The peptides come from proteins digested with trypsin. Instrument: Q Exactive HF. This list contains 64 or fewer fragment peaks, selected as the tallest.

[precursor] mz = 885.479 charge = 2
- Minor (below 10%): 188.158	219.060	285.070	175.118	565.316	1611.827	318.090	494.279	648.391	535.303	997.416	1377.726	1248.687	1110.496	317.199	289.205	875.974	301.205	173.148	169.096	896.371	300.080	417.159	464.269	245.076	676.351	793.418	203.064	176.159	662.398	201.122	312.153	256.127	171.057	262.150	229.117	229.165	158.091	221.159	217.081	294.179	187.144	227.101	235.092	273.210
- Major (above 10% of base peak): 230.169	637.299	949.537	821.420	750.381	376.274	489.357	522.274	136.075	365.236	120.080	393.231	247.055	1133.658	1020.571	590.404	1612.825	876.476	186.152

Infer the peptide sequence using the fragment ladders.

The precursor at m/z 885.479, charge 2+, has a neutral mass of 1768.943 Da.

y ions in order from the C-terminus, measured from water plus a proton (19.018):
y1 376.274: +357.256 = K(+229.16)
y2 489.357: +113.083 = L/I
y3 590.404: +101.047 = T
y ion 949.537: +359.133 = residues not identified by this step
y ion 1020.571: +71.034 = A
y ion 1133.658: +113.087 = L/I
y ion 1248.687: +115.029 = D
y ion 1377.726: +129.039 = E
Whole peptide (MH+) minus the last y ion: 392.22 = Y with the terminal +229.16

b series, N-terminal residue first, counted from a proton (1.007):
b1 393.231: +392.224 = Y with the terminal +229.16
b2 522.274: +129.043 = E
b3 637.299: +115.025 = D
b4 750.381: +113.082 = L/I
b5 821.420: +71.039 = A

The steps fix (tmt)-YEDLA(359.133 Da)TLK(tmt), where a mass stands for residues that they leave open. Read L as L or I.

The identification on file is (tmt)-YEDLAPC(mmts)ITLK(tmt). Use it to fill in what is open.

PC(mmts)I weighs 359.134, for the gap of 359.133.
The whole peptide comes to 1768.951 Da, against 1768.943 measured.

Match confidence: 99%
Peak annotations: 136.075 is immonium Y; 169.096 is internal AP; 201.122 is internal DL-CO; 217.081 is internal ED-CO; 219.060 is internal PC(mmts)-CO; 229.117 is internal DL; 230.169 is intact tag; 245.076 is internal ED; 247.055 is internal PC(mmts); 318.090 is internal APC(mmts); 365.236 is a1; 376.274 is y1; 393.231 is b1; 489.357 is y2; 494.279 is a2; 522.274 is b2; 590.404 is y3; 637.299 is b3; 750.381 is b4; 821.420 is b5; 876.476 is p-H2O^2; 949.537 is y6; 1020.571 is y7; 1133.658 is y8; 1248.687 is y9; 1377.726 is y10